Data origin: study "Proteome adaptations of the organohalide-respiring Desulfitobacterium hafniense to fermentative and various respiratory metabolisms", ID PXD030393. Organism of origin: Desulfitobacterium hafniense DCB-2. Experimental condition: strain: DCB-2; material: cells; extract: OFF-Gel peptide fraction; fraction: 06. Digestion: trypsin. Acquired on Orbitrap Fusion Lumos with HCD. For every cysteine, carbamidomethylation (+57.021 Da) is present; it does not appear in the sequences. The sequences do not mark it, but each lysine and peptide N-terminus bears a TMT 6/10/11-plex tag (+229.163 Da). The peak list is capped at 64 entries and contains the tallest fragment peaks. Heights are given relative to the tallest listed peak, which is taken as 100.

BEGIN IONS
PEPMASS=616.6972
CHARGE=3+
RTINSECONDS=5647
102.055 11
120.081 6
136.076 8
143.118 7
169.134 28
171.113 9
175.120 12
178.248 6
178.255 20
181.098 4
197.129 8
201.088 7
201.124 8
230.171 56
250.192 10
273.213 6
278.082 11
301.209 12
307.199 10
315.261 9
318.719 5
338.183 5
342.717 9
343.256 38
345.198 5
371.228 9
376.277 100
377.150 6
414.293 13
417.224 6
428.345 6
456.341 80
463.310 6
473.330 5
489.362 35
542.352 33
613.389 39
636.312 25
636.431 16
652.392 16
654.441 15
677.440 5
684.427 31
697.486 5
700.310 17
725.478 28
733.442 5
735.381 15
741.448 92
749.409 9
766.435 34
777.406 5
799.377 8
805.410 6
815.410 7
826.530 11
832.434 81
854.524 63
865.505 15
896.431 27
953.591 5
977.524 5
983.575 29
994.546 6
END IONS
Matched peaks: {"y1 +K": 376.277, "y2 +I": 489.362, "y3 +M[Dioxidation]": 652.392, "y4 +N": 766.435, "y5 +V": 865.505, "y6 +E": 994.546, "b1 +A": 301.209, "b2 +L": 414.293, "b3 +Q": 542.352, "b4 +A": 613.389, "b5 +A": 684.427, "b6 +G": 741.448, "b8 +LE": 983.575, "y4-17": 749.409, "y6-17": 977.524, "a1": 273.213, "internal GL-28": 143.118, "internal GL": 171.113, "internal NM[Dioxidation]": 278.082, "internal VNM[Dioxidation]": 377.150, "Imm-E": 102.055, "intact tag": 230.171}
Plausible peptides:
- ALQAAGLEVNM[Dioxidation]IK (90%)
Chemical formula: C75[13C]8H144N18[15N]2O24S
Precursor mass error: +5.7 ppm
Share of listed intensity explained: 47%
Backbone bonds with an ion: 12 of 12
Protein match: Small ribosomal subunit protein uS11 (rpsK, B8G1Z2)
Measured neutral mass: 1847.070 Da